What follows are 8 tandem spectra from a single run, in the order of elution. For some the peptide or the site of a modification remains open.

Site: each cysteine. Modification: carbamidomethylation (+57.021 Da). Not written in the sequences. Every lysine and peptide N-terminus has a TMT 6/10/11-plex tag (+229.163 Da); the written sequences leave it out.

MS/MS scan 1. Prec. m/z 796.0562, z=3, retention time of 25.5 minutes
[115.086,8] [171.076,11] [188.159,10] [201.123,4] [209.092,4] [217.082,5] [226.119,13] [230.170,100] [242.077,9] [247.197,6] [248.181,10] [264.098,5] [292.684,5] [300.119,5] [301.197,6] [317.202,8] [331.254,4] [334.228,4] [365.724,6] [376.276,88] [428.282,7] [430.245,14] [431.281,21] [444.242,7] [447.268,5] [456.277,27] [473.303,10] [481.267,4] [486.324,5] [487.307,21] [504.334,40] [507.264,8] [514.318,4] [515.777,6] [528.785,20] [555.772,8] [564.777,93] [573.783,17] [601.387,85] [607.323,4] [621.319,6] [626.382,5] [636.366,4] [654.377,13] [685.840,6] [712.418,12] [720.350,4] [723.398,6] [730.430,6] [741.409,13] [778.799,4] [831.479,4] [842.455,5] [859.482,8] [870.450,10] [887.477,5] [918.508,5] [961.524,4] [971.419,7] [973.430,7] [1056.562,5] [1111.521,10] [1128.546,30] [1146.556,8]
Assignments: y1 = 376.28; y2 = 504.33; y3 = 601.39; y3++ = 301.20; y4 = 730.43; y5 = 831.48; y6 = 918.51; b1 = 317.20; b2 = 473.30; b6 = 887.48; b6++ = 444.24; y2-H2O = 486.32; y2-NH3 = 487.31; y3-NH3++ = 292.68; y4-H2O = 712.42; b2-NH3 = 456.28; b4-NH3 = 654.38; b5-NH3 = 741.41; b6-NH3 = 870.45; b8-H3PO4++ = 507.26; b9-H3PO4 = 1128.55; b9-H3PO4++ = 564.78; b10-H3PO4++ = 621.32; b11-H3PO4++ = 685.84; a6 = 859.48; int(SE) = 217.08; int(PQ) = 226.12; tag ion = 230.17
Candidate peptides:
- SRPTSEGS(+79.97)DIESTEPQK	0.99

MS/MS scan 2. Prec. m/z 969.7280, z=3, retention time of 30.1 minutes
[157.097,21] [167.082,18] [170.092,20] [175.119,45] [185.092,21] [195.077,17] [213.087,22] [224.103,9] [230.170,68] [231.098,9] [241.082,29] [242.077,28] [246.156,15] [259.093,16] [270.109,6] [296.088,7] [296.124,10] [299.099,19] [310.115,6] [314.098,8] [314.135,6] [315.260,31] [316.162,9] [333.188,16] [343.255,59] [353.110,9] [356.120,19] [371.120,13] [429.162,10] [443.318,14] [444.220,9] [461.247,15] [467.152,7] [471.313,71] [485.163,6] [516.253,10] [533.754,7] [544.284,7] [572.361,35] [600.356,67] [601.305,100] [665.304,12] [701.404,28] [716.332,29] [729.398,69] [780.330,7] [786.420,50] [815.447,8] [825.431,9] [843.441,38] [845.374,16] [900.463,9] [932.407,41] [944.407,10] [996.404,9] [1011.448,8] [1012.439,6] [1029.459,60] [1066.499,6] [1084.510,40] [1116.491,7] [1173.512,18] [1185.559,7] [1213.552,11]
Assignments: y1 = 175.12; y2 = 246.16; y3 = 333.19; y4 = 461.25; y6 = 665.30; y7 = 780.33; y9 = 996.40; b1 = 343.26; b2 = 471.31; b3 = 600.36; b4 = 729.40; b5 = 786.42; b6 = 843.44; b7 = 900.46; y3-NH3 = 316.16; y4-NH3 = 444.22; y5-CH4SO = 544.28; y6-CH4SO = 601.31; y7-CH4SO = 716.33; y8-CH4SO = 845.37; y9-CH4SO = 932.41; y10-CH4SO = 1029.46; y11-CH4SO = 1116.49; y12-CH4SO = 1173.51; b6-H2O = 825.43; b9-H3PO4 = 1084.51; b10-H3PO4 = 1213.55; a1 = 315.26; a2 = 443.32; a3 = 572.36; a4 = 701.40; a6 = 815.45; int(SP-CO) = 157.10; int(SP-H2O) = 167.08; int(SP) = 185.09; int(ET-H2O) = 213.09; int(ET) = 231.10; int(EE-H2O) = 241.08; int(EE) = 259.09; int(PSE-H2O) = 296.12; int(PSE) = 314.14; int(PSED) = 429.16; tag ion = 230.17
Candidate peptides:
- LQEEGGGS(+79.97)DEEETGSPSEDGM(+15.99)QSAR	0.80
- LQEEGGGSDEEETGS(+79.97)PSEDGM(+15.99)QSAR	0.15
Localization is not certain.

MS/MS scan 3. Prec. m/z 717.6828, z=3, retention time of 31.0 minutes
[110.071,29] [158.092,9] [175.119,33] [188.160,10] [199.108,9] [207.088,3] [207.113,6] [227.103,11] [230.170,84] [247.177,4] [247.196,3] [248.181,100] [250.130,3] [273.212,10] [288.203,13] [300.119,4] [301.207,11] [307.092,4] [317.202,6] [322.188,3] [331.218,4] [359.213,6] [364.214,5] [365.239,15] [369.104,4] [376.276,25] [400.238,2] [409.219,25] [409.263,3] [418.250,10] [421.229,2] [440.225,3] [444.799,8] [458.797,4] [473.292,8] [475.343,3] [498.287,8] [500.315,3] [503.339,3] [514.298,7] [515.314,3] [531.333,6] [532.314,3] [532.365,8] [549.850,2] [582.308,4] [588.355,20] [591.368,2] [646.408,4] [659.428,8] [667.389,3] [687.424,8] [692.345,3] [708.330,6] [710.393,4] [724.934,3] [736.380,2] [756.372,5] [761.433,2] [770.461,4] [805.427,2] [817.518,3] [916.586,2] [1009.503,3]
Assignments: y1 = 175.12; y2 = 288.20; y4 = 514.30; y6++ = 364.21; y14++ = 736.38; b1 = 301.21; y1-NH3 = 158.09; y6-NH3 = 710.39; y9-NH3 = 1009.50; b4-H3PO4 = 582.31; b6-H3PO4 = 756.37; a1 = 273.21; tag ion = 230.17
Candidate peptides:
- APS(+79.97)DSSLGTPSDGRPELR	0.80
- APSDS(+79.97)SLGTPSDGRPELR	0.05
Localization is not certain.

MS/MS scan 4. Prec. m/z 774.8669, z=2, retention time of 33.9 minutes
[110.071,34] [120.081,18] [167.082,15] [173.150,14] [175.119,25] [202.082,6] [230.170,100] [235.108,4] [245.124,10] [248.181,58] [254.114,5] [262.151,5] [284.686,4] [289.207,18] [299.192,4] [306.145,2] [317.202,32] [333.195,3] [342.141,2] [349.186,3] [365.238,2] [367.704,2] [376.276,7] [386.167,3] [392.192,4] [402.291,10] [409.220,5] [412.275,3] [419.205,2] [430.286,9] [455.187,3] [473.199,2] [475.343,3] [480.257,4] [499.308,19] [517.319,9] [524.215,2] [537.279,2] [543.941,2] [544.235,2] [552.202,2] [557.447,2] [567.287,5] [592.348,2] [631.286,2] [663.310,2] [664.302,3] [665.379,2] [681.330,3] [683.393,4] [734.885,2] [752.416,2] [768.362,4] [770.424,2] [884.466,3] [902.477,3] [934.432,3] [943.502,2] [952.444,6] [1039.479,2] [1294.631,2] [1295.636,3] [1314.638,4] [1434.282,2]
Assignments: y1 = 175.12; y2 = 262.15; y3 = 409.22; y4 = 480.26; y5 = 567.29; y6 = 681.33; y7 = 768.36; y9 = 952.44; b1 = 317.20; b2 = 430.29; y2-NH3 = 245.12; y3-NH3 = 392.19; y6-NH3 = 664.30; y9-H2O = 934.43; b2-H2O = 412.28; b3-H3PO4 = 499.31; b5-H3PO4 = 683.39; b6-H3PO4 = 770.42; b7-H3PO4 = 884.47; a1 = 289.21; a2 = 402.29; int(SAF) = 306.15; int(PSSN) = 386.17; int(PSSNS) = 473.20; int(PSSNSA) = 544.24; imm F = 120.08; tag ion = 230.17
Candidate peptides:
- SLS(+79.97)PSSNSAFSR	0.90
- SLSPS(+79.97)SNSAFSR	0.10
Localization is not certain.

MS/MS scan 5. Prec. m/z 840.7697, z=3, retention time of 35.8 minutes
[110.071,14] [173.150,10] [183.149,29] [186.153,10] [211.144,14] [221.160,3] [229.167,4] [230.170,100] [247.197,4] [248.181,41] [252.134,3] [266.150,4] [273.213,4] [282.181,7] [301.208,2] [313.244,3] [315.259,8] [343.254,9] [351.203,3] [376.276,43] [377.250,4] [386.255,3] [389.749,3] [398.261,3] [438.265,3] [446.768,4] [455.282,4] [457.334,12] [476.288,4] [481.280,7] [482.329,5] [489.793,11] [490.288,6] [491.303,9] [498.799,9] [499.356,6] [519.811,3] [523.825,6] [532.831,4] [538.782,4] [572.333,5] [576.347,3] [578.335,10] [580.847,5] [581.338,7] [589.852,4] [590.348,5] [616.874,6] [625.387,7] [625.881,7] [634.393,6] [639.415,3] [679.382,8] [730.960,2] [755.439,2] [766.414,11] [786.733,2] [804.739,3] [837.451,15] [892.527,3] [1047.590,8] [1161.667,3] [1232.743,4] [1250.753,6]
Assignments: y1 = 376.28; y2 = 491.30; y3 = 578.34; y4 = 679.38; y5 = 766.41; y6 = 837.45; y8 = 1047.59; b1 = 343.25; b2 = 499.36; b2-NH3 = 482.33; b4-H3PO4 = 639.42; b5-H3PO4++ = 398.26; b6-H3PO4++ = 455.28; b7-H3PO4++ = 498.80; b7-H2O++ = 538.78; a1 = 315.26; int(PIA) = 282.18; tag ion = 230.17
Candidate peptides:
- LRS(+79.97)ARNSIS(+79.97)VPIASTSDK	0.65
- LRS(+79.97)ARNS(+79.97)ISVPIASTSDK	0.35
Localization is not certain.

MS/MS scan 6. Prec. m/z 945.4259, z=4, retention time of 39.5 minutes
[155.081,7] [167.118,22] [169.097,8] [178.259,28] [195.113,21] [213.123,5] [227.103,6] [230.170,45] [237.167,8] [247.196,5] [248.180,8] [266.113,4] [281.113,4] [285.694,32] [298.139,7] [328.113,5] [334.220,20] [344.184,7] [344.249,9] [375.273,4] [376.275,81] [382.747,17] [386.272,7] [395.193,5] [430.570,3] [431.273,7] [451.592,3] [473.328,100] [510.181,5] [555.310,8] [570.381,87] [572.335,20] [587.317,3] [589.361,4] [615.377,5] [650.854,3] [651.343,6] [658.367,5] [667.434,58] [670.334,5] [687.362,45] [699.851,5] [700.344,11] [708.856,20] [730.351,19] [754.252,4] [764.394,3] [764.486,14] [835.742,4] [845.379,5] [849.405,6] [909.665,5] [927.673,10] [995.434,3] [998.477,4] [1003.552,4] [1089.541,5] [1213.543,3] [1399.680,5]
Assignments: y1 = 376.28; y2 = 473.33; y2++ = 237.17; y3 = 570.38; y3++ = 285.69; y4 = 667.43; y4++ = 334.22; y5 = 764.49; y5++ = 382.75; y6++ = 431.27; b1 = 386.27; b3 = 572.34; b4 = 687.36; b4++ = 344.18; b9++ = 651.34; b10++ = 708.86; b3-NH3 = 555.31; b4-NH3 = 670.33; b10-NH3 = 1399.68; b10-H2O++ = 699.85; b10-NH3++ = 700.34; b13-H3PO4++ = 849.41; int(GP) = 155.08; int(PP-CO) = 167.12; int(PA) = 169.10; int(PP) = 195.11; int(EP) = 227.10; int(PAE) = 298.14; int(DDP) = 328.11; int(PAEP) = 395.19; tag ion = 230.17
Candidate peptides:
- RADDFPVRDDPS(+79.97)DVT(+79.97)DEDEGPAEPPPPPK	0.90

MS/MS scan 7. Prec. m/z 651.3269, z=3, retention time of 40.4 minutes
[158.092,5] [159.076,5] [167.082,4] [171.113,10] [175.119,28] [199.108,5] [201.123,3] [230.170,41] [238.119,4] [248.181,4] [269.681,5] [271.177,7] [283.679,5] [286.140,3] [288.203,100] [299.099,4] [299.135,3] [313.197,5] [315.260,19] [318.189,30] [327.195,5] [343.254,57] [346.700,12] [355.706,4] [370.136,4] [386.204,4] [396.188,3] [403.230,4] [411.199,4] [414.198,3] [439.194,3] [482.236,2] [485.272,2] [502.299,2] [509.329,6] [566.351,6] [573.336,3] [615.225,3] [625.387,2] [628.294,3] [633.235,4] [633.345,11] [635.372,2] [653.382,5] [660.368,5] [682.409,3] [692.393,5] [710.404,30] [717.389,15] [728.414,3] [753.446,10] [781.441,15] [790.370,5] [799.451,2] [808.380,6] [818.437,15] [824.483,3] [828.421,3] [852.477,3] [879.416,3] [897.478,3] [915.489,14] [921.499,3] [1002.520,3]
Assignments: y1 = 175.12; y2 = 288.20; y3 = 403.23; y4 = 502.30; y5 = 573.34; y6 = 660.37; y7 = 717.39; y8 = 818.44; y9 = 915.49; y10 = 1002.52; b1 = 343.25; b6 = 808.38; b7 = 879.42; y1-NH3 = 158.09; y2-NH3 = 271.18; y3-NH3 = 386.20; y4-NH3 = 485.27; y9-H2O = 897.48; b3-H3PO4 = 509.33; b4-H3PO4 = 566.35; b5-H3PO4 = 653.38; b6-H3PO4 = 710.40; b6-H2O = 790.37; b7-H3PO4 = 781.44; b8-H3PO4 = 852.48; a1 = 315.26; int(AS) = 159.08; int(AV) = 171.11; int(PT) = 199.11; int(SPT) = 286.14; int(PTGSA) = 414.20; tag ion = 230.17
Candidate peptides:
- LPS(+79.97)GSGAASPTGSAVDIR	0.99

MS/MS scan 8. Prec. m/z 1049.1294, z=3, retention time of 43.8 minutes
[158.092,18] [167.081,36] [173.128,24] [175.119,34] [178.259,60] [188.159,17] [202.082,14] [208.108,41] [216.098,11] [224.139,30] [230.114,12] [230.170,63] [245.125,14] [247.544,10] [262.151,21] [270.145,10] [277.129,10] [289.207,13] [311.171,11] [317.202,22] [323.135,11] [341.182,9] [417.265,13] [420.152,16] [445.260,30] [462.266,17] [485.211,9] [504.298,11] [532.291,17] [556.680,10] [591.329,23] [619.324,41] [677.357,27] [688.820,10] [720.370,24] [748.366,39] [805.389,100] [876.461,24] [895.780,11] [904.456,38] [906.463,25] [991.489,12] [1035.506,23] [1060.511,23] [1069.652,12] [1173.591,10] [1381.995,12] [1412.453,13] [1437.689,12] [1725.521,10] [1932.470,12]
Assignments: y1 = 175.12; y2 = 262.15; y4 = 462.27; y6 = 677.36; y8 = 906.46; y9 = 1035.51; b1 = 317.20; b2 = 445.26; b3 = 532.29; b4 = 619.32; b5 = 748.37; b6 = 805.39; b7 = 904.46; b8 = 991.49; y1-NH3 = 158.09; y2-NH3 = 245.13; b9-H3PO4 = 1060.51; b10-H3PO4 = 1173.59; a1 = 289.21; a2 = 417.27; a3 = 504.30; a4 = 591.33; a5 = 720.37; a7 = 876.46; int(SN) = 202.08; int(QS) = 216.10; int(TQ) = 230.11; tag ion = 230.17
Candidate peptides:
- SQSSEGVSS(+79.97)LSSS(+79.97)PSNSLETQSQSLSR	0.25
- SQSSEGVSS(+79.97)LSSSPSNS(+79.97)LETQSQSLSR	0.10
- SQSSEGVSS(+79.97)LSS(+79.97)SPSNSLETQSQSLSR	0.10
- SQSSEGVSS(+79.97)LS(+79.97)SSPSNSLETQSQSLSR	0.05
Localization is not certain.

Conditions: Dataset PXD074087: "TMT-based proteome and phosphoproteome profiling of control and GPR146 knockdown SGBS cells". Taxon: Homo sapiens. Urea lysis, TCEP/chloroacetamide, Lys-C/trypsin digestion, HLB desalting; TiO2 phosphopeptide enrichment; TMT6plex labelling, pooling, high-pH RP fractionation; nLC1000 with 50 cm EasySpray C18, 70 min gradient, Orbitrap Fusion Lumos DDA positive mode, HCD. The sample: strain: SGBS; material: preadipocyte cells; extract: TiO2-enriched phosphopeptides; multiplexed conditions: control and GPR146 knockdown, 3 replicates each. Protease: trypsin. Measured on Orbitrap Fusion Lumos (HCD).